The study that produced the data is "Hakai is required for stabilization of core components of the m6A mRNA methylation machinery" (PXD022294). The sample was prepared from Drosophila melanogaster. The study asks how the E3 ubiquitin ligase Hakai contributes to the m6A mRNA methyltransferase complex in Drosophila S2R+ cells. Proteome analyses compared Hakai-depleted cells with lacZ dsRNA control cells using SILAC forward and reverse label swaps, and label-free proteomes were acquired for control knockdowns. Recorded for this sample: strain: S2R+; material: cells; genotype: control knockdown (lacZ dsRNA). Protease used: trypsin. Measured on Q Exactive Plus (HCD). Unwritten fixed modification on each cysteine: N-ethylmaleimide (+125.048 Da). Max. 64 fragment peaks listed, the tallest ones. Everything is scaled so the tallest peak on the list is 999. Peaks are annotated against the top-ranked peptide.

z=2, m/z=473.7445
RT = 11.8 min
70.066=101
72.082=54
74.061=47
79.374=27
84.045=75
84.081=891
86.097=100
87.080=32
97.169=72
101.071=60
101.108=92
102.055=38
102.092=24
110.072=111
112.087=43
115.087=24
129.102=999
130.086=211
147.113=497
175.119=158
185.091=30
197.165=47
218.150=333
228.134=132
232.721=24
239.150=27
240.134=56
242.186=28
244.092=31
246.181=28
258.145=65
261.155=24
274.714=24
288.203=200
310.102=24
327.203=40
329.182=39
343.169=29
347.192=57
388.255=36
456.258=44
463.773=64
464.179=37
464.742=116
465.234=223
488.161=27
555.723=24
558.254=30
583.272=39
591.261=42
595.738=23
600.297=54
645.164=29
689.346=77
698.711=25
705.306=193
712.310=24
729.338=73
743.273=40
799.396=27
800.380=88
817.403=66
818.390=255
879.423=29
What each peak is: 147.113 [y1] | 218.150 [y2] | 347.192 [y3] | 591.261 [y5] | 705.306 [y6] | 818.390 [y7] | 242.186 [b2] | 600.297 [b5] | 729.338 [b6] | 800.380 [b7] | 129.102 [y1-H2O] | 130.086 [y1-NH3] | 329.182 [y3-H2O] | 583.272 [b5-NH3] | 712.310 [b6-NH3] | 101.108 [a1] | 464.742 [prec-H2O++] | 465.234 [prec-NH3++] | 488.161 [internal NEDE] | 84.045 [E-H2O immonium] | 84.081 [K-NH3 immonium] | 86.097 [L/I immonium] | 102.055 [E immonium]
Putative peptide: KLNEDEAK (very high)
Modifications: none
Molecular formula: C39H67N11O16
Error: -2.4 ppm
Share of listed intensity explained: 68%
Observed mass: 945.474 Da
Stretches of unproven order: E4-D5